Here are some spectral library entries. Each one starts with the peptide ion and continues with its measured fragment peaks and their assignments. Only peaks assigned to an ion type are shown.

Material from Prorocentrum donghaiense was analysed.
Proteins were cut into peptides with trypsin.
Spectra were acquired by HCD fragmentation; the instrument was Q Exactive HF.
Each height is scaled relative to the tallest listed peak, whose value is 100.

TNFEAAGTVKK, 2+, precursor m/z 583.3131
mz=101.071 | y=6 | annotation=int. AG-CO
mz=102.056 | y=3 | annotation=Imm-E
mz=115.087 | y=7 | annotation=int. AA-CO
mz=120.081 | y=29 | annotation=Imm-F
mz=129.066 | y=26 | annotation=int. AG
mz=129.102 | y=70 | annotation=y1-H2O
mz=130.086 | y=16 | annotation=y1-NH3
mz=131.081 | y=8 | annotation=int. GT-CO
mz=143.081 | y=7 | annotation=int. AA
mz=147.112 | y=29 | annotation=y1
mz=159.076 | y=9 | annotation=int. GT
mz=188.102 | y=10 | annotation=a2
mz=198.087 | y=8 | annotation=b2-H2O
mz=199.071 | y=12 | annotation=b2-NH3
mz=212.103 | y=7 | annotation=int. AGT-H2O
mz=216.098 | y=100 | annotation=b2
mz=228.171 | y=5 | annotation=int. VK
mz=230.113 | y=2 | annotation=int. AGT
mz=234.124 | y=6 | annotation=int. NF-CO
mz=249.123 | y=9 | annotation=int. FE-CO
mz=257.196 | y=6 | annotation=y2-H2O
mz=262.119 | y=2 | annotation=int. NF
mz=275.207 | y=20 | annotation=y2
mz=277.119 | y=12 | annotation=int. FE
mz=301.150 | y=2 | annotation=int. AAGT
mz=329.182 | y=2 | annotation=int. AGTV
mz=346.139 | y=5 | annotation=b3-NH3
mz=348.155 | y=3 | annotation=int. FEA
mz=363.165 | y=12 | annotation=b3
mz=374.276 | y=6 | annotation=y3
mz=475.182 | y=5 | annotation=b4-NH3
mz=475.318 | y=2 | annotation=y4
mz=532.344 | y=16 | annotation=y5
mz=603.380 | y=18 | annotation=y6
mz=656.413 | y=2 | annotation=y7-H2O
mz=674.419 | y=44 | annotation=y7
mz=785.449 | y=6 | annotation=y8-H2O
mz=803.459 | y=30 | annotation=y8
mz=932.517 | y=2 | annotation=y9-H2O
mz=950.529 | y=39 | annotation=y9
Certainty: very strong

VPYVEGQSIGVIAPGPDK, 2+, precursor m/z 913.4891
mz=129.102 | y=7 | annotation=y1-H2O
mz=130.086 | y=3 | annotation=y1-NH3
mz=136.075 | y=21 | annotation=Imm-Y
mz=147.113 | y=7 | annotation=y1
mz=155.081 | y=4 | annotation=int. PG
mz=157.097 | y=5 | annotation=int. GV
mz=169.133 | y=19 | annotation=a2
mz=185.092 | y=8 | annotation=int. PD-CO
mz=197.128 | y=35 | annotation=b2
mz=213.087 | y=2 | annotation=int. PD
mz=216.097 | y=3 | annotation=int. QS
mz=229.117 | y=4 | annotation=int. VE
mz=233.128 | y=17 | annotation=int. PY-CO
mz=235.143 | y=7 | annotation=int. YV-CO
mz=261.123 | y=32 | annotation=int. PY
mz=263.138 | y=4 | annotation=int. YV
mz=315.129 | y=2 | annotation=int. EGQ
mz=332.196 | y=3 | annotation=a3
mz=341.180 | y=4 | annotation=y3-H2O
mz=342.179 | y=3 | annotation=b3-H2O
mz=359.192 | y=13 | annotation=y3
mz=360.191 | y=48 | annotation=b3
mz=367.160 | y=14 | annotation=int. PGPD
mz=416.212 | y=13 | annotation=y4
mz=431.265 | y=11 | annotation=a4
mz=459.259 | y=13 | annotation=b4
mz=489.233 | y=16 | annotation=int. PYVE
mz=495.255 | y=13 | annotation=y5-H2O
mz=513.266 | y=100 | annotation=y5
mz=546.255 | y=2 | annotation=int. PYVEG
mz=560.310 | y=3 | annotation=a5
mz=566.293 | y=4 | annotation=y6-H2O
mz=584.302 | y=36 | annotation=y6
mz=588.301 | y=8 | annotation=b5
mz=674.314 | y=7 | annotation=int. PYVEGQ
mz=697.386 | y=10 | annotation=y7
mz=773.379 | y=5 | annotation=b7
mz=796.458 | y=3 | annotation=y8
mz=842.405 | y=3 | annotation=b8-H2O
mz=853.478 | y=19 | annotation=y9
mz=863.955 | y=3 | annotation=y17^2
mz=955.482 | y=3 | annotation=b9-H2O
mz=966.562 | y=7 | annotation=y10
mz=1030.522 | y=4 | annotation=b10
mz=1053.592 | y=13 | annotation=y11
mz=1181.650 | y=3 | annotation=y12
mz=1238.671 | y=17 | annotation=y13
mz=1349.706 | y=2 | annotation=y14-H2O
mz=1367.712 | y=14 | annotation=y14
mz=1466.784 | y=7 | annotation=y15
mz=1629.849 | y=4 | annotation=y16
Certainty: very strong

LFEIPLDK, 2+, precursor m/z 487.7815
mz=102.055 | y=5 | annotation=Imm-E
mz=120.081 | y=100 | annotation=Imm-F
mz=129.102 | y=15 | annotation=y1-H2O
mz=130.086 | y=8 | annotation=y1-NH3
mz=147.113 | y=18 | annotation=y1
mz=183.148 | y=8 | annotation=int. IP-CO
mz=201.122 | y=2 | annotation=int. LD-CO
mz=211.144 | y=6 | annotation=int. IP
mz=215.139 | y=12 | annotation=int. EI-CO
mz=225.122 | y=1 | annotation=int. EI-H2O
mz=229.116 | y=1 | annotation=int. LD
mz=233.164 | y=69 | annotation=a2
mz=243.132 | y=8 | annotation=int. EI
mz=244.130 | y=4 | annotation=y2-H2O
mz=249.123 | y=5 | annotation=int. FE-CO
mz=261.159 | y=16 | annotation=b2
mz=262.139 | y=21 | annotation=y2
mz=277.118 | y=10 | annotation=int. FE
mz=326.170 | y=19 | annotation=int. PLD
mz=340.187 | y=1 | annotation=int. EIP
mz=372.187 | y=1 | annotation=b3-H2O
mz=375.223 | y=4 | annotation=y3
mz=390.200 | y=7 | annotation=b3
mz=439.255 | y=2 | annotation=int. IPLD
mz=454.266 | y=5 | annotation=y4-H2O
mz=472.275 | y=69 | annotation=y4
mz=567.347 | y=1 | annotation=y5-H2O
mz=585.361 | y=11 | annotation=y5
mz=696.392 | y=6 | annotation=y6-H2O
mz=714.401 | y=18 | annotation=y6
mz=861.471 | y=7 | annotation=y7
Certainty: very strong

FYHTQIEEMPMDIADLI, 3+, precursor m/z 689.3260
mz=101.071 | y=7 | annotation=Imm-Q
mz=102.055 | y=29 | annotation=Imm-E
mz=104.053 | y=29 | annotation=Imm-M
mz=110.071 | y=27 | annotation=Imm-H
mz=120.081 | y=38 | annotation=Imm-F
mz=132.102 | y=55 | annotation=y1
mz=136.076 | y=21 | annotation=Imm-Y
mz=245.185 | y=12 | annotation=y2
mz=300.153 | y=13 | annotation=int. DIA
mz=342.200 | y=2 | annotation=y3-H2O
mz=344.126 | y=100 | annotation=int. PMD
mz=415.181 | y=4 | annotation=int. DIAD
mz=448.195 | y=10 | annotation=b3
mz=457.212 | y=15 | annotation=int. PMDI
mz=475.165 | y=4 | annotation=int. MPMD
mz=480.253 | y=2 | annotation=int. HTQI
mz=528.248 | y=9 | annotation=int. PMDIA
mz=549.242 | y=3 | annotation=b4
mz=643.274 | y=25 | annotation=int. PMDIAD
mz=659.290 | y=4 | annotation=b5-H2O
mz=677.304 | y=11 | annotation=b5
mz=790.390 | y=13 | annotation=b6
mz=901.414 | y=3 | annotation=b7-H2O
mz=919.428 | y=11 | annotation=b7
mz=1048.475 | y=28 | annotation=b8
mz=1151.520 | y=2 | annotation=a9
mz=1179.513 | y=33 | annotation=b9
mz=1522.625 | y=3 | annotation=b12
Certainty: very strong